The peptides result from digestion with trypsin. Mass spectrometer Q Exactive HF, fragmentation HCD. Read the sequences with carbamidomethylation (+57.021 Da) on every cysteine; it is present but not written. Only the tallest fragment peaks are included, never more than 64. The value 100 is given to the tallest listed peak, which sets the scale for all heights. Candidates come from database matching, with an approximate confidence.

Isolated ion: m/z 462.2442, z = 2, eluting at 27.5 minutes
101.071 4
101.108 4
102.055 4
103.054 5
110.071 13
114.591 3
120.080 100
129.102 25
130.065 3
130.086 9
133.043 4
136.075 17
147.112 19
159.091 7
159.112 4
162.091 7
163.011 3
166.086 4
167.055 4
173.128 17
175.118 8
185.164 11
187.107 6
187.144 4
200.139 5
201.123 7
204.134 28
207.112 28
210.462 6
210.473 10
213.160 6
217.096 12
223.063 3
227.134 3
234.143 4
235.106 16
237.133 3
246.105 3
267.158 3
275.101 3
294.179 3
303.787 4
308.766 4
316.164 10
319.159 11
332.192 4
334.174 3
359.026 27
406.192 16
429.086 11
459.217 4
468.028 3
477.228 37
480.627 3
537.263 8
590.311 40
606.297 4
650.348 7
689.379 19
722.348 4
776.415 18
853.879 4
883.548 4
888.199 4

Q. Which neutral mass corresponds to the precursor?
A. Taking the proton mass 1.00728 off the m/z and then multiplying by 2 gives 922.474 Da.

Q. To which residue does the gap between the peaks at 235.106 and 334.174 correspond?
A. A residue mass of 99.068, that of valine (V), matches the observed gap of 99.068.

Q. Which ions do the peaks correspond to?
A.
mz,ion
101.108,imm K
120.080,imm F
129.102,y1-H2O
130.086,y1-NH3
147.112,y1
185.164,int VI-CO
187.107,y2-NH3
204.134,y2
207.112,a2
213.160,int VI
217.096,b2-H2O
235.106,b2
316.164,b3-H2O
319.159,y3
334.174,b3
406.192,y4
459.217,y5-H2O
477.228,y5
590.311,y6
689.379,y7
776.415,y8

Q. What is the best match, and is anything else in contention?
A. FSVIASDGK
Assignment confidence: 0.99
Not ruled out: nothing close

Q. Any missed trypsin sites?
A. Missed cleavages: none.

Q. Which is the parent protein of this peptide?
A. Protocadherin-like protein (LOC116305383, A0A6P8IZC5, Actinia tenebrosa), residues 2833 to 2841.

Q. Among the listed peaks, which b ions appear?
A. b2 and b3.